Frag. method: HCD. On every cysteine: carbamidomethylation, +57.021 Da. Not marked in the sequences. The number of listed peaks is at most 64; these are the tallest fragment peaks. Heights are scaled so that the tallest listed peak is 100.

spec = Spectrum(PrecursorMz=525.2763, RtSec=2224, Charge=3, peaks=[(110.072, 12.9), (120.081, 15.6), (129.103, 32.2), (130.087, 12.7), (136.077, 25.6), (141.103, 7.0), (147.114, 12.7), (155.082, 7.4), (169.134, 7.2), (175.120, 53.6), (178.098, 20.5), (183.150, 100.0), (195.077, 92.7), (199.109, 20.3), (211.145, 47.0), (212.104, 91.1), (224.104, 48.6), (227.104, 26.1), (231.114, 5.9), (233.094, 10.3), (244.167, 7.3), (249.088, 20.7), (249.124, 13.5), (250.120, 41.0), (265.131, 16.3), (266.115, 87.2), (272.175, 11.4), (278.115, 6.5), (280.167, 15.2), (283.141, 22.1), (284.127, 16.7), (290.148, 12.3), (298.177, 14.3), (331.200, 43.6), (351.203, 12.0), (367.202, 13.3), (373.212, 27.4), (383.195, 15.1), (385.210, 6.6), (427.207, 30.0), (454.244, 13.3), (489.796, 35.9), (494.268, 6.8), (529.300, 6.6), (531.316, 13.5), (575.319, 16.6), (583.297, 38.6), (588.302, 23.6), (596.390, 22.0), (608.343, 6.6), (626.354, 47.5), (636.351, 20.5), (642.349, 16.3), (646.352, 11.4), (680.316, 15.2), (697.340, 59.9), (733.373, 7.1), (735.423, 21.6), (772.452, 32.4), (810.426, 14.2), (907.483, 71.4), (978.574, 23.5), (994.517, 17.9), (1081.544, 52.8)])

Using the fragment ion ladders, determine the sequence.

The precursor ion (m/z 525.2763, charge 3+) has a neutral mass of 1572.807 Da.

Series: y; read from: C-terminus; start: water plus a proton (19.018):
y1 175.120: +156.102 = R
y2 290.148: +115.028 = D
y3 427.207: +137.059 = H
y? 583.297: +156.090 = possibly R, or G + V (order not shown)
y? 697.340: +114.043 = N
y? 810.426: +113.086 = L/I
y? 907.483: +97.057 = P
y? 994.517: +87.034 = S
y? 1081.544: +87.027 = S
Last y -> MH+ (whole peptide): 492.27 = an unassigned stretch

From a start of one proton (1.007), the b ions read from the N-terminal end:
b2 212.104: +211.097 = possibly N + P (order not shown)
b3 283.141: +71.037 = A

Across the two ladders, b 283.141 to the complement of y 1081.544: 210.14 = possibly L/I + P (order not shown)

These singly charged ions give only part of the sequence: {211.097}A{210.14}SSPLN{156.090}HDR. Each L may be isoleucine.

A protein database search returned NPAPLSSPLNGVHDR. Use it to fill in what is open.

Gap 211.097 -> NP (211.096)
Gap 210.14 -> PL (210.137)
Gap 156.090 -> GV (156.090)
The peptide's calculated mass is 1572.801 Da.

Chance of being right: 99%
Annotated peaks:
* 175.120 = y1
* 290.148 = y2
* 427.207 = y3
* 583.297 = y5
* 697.340 = y6
* 810.426 = y7
* 907.483 = y8
* 454.244 = y8^2
* 994.517 = y9
* 1081.544 = y10
* 646.352 = y12^2
* 212.104 = b2
* 283.141 = b3
* 680.316 = y6-NH3
* 195.077 = b2-NH3
* 265.131 = b3-H2O
* 266.115 = b3-NH3
* 183.150 = int. PL-CO
* 211.145 = int. PL
* 280.167 = int. PLS-H2O
* 298.177 = int. PLS
* 385.210 = int. PLSS
* 110.072 = H immonium